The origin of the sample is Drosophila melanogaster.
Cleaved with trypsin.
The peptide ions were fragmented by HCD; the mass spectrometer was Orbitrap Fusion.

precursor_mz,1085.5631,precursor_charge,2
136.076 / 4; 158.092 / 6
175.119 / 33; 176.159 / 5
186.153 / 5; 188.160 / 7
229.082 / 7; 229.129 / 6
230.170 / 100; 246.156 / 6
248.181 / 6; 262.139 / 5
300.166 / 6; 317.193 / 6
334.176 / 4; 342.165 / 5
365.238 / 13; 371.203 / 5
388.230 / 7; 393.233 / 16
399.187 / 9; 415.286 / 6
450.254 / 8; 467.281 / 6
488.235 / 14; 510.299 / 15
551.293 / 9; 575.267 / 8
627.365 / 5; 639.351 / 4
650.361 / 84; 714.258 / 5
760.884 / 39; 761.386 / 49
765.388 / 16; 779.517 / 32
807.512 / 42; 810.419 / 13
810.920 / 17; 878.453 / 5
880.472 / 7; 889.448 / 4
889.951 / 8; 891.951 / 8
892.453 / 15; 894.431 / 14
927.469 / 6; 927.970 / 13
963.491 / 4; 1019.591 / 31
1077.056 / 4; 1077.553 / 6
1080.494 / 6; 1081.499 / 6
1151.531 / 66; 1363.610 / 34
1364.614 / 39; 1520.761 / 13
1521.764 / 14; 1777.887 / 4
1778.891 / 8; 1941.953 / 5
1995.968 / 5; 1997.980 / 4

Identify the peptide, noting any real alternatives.
[TMT6plex]-YGK[TMT6plex]PDAGEEDVYAAAR
Match probability: 99%

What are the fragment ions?
175.119 is y1 | 246.156 is y2 | 317.193 is y3 | 388.230 is y4 | 551.293 is y5 | 650.361 is y6 | 765.388 is y7 | 894.431 is y8 | 1080.494 is y10 | 1151.531 is y11 | 1363.610 is y13 | 1777.887 is y15 | 889.448 is y15++ | 393.233 is b1 | 450.254 is b2 | 807.512 is b3 | 1019.591 is b5 | 1520.761 is b10 | 760.884 is b10++ | 810.419 is b11++ | 891.951 is b12++ | 927.469 is b13++ | 158.092 is y1-NH3 | 229.129 is y2-NH3 | 300.166 is y3-NH3 | 371.203 is y4-NH3 | 365.238 is a1 | 779.517 is a3 | 1077.056 is precursor-NH3++ | 334.176 is int. VYA | 415.286 is int. GK[TMT6plex] | 627.365 is int. GK[TMT6plex]PD | 136.076 is Imm-Y | 230.170 is intact tag | 761.386 is b10++ M+1 | 810.920 is b11++ M+1 | 892.453 is b12++ M+1 | 927.970 is b13++ M+1 | 1077.553 is precursor-NH3++ M+1 | 1081.499 is y10 M+1 | 1364.614 is y13 M+1 | 1521.764 is b10 M+1 | 1778.891 is y15 M+1

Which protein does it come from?
Mitochondrial potassium channel ATP-binding subunit (Dmel\CG1824, Q9VYL5), residues 561 to 576 (not unique: other genes encoding it, 1).